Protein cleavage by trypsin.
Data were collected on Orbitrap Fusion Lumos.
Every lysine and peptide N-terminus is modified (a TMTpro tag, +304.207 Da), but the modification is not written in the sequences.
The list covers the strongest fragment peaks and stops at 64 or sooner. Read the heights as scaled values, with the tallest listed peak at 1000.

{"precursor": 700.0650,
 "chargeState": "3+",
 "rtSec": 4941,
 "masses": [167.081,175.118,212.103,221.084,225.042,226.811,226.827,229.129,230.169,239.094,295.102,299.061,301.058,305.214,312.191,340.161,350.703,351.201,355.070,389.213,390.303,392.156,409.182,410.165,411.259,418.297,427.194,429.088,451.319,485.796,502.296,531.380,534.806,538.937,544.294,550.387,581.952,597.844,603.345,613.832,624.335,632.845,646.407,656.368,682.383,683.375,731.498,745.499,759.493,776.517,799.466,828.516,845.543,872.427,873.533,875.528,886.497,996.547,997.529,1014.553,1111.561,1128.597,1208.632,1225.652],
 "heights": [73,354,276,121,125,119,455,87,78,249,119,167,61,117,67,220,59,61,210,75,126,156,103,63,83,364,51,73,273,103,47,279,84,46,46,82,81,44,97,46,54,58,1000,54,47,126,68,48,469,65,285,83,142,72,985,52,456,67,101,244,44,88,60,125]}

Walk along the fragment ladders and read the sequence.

Precursor m/z 700.0650 at 3+ works out to 2097.173 Da neutral mass.

y ladder (C-terminus first), start = water + proton (19.018):
y1 175.118: +156.100 = R
y3 389.213: +214.095 = a mass that would fit D + V
y4 502.296: +113.083 = L/I
y5 603.345: +101.049 = T
y7 799.466: +196.121 = a mass that would fit P + V
y8 886.497: +87.031 = S
y9 1014.553: +128.056 = Q
y10 1128.597: +114.044 = N
y11 1225.652: +97.055 = P
Remaining mass between the last y ion and MH+: 872.53 = a stretch that the mass alone does not identify

With a proton (1.007) as the starting point, the b ladder from the N-terminus reads:
b1 418.297: +417.290 = L/I with the terminal +304.21
b2 531.380: +113.083 = L/I
b3 646.407: +115.027 = D
b4 759.493: +113.086 = L/I
b5 873.533: +114.040 = N

Together the steps give LLDLNPNQS[196.121]TL[214.095]R, with each open stretch written as its mass. Read L as L or I.

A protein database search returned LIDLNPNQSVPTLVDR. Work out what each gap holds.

VP weighs 196.121, for the gap of 196.121.
VD weighs 214.095, for the gap of 214.095.
Calculated mass 2097.175 Da; observed 2097.173 Da.

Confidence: firm, 99%
Fragment assignments: {"175.118": "y1+", "389.213": "y3+", "502.296": "y4+", "603.345": "y5+", "350.703": "y6++", "799.466": "y7+", "886.497": "y8+", "1014.553": "y9+", "1128.597": "y10+", "1225.652": "y11+", "418.297": "b1+", "531.380": "b2+", "646.407": "b3+", "759.493": "b4+", "873.533": "b5+", "682.383": "y6-H2O+", "683.375": "y6-NH3+", "996.547": "y9-H2O+", "997.529": "y9-NH3+", "1111.561": "y10-NH3+", "1208.632": "y11-NH3+", "390.303": "a1+", "731.498": "a4+", "845.543": "a5+", "212.103": "int(NP)", "312.191": "int(PTL)", "340.161": "int(PNQ)", "411.259": "int(VPTL)", "427.194": "int(PNQS)", "305.214": "intact tag"}